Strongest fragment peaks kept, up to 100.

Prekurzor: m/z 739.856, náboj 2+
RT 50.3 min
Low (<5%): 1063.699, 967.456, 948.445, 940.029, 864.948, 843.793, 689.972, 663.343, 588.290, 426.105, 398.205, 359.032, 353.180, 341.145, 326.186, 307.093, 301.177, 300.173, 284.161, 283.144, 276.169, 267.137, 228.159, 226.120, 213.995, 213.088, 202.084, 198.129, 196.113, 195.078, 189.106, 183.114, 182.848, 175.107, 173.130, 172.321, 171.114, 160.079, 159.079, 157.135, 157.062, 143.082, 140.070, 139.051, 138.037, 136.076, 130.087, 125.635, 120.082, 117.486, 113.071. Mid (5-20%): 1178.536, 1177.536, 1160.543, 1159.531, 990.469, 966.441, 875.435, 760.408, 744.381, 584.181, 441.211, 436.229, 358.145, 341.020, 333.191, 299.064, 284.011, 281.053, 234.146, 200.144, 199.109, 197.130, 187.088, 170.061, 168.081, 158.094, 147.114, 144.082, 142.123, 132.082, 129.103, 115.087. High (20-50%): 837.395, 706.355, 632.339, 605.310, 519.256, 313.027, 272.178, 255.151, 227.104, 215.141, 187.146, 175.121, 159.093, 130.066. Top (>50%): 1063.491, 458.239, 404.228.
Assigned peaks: 120.082 [F immonium], 158.094 [y1-NH3], 175.121 [y1], 187.146 [a2], 197.130 [b2-H2O], 215.141 [b2], 284.161 [b3-H2O], 341.145 [NPE internal], 358.145 [PEM internal], 398.205 [b4-H2O], 441.211 [y4-NH3], 458.239 [y4], 605.310 [y5], 706.355 [y6], 837.395 [y7], 966.441 [y8], 1063.491 [y9], 1159.531 [y10-H2O], 1177.536 [y10]
Assignment: ITSNPEMTFPGER
Confidence: very high, 99%
Lower-ranked matches: nothing close
PTMs: none
Calculated mass: 1477.6871 Da
Intensity explained: 37%
Bond coverage: 9 of 12
Protein match: Protein unc-45 homolog A (UNC45A, Q9H3U1)
Location: 717-729
Precursor neutral mass: 1477.697 Da
Order not shown by the fragments: I1-T2, P10-E12

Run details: Source species: Homo sapiens. Fragmentation was done with HCD.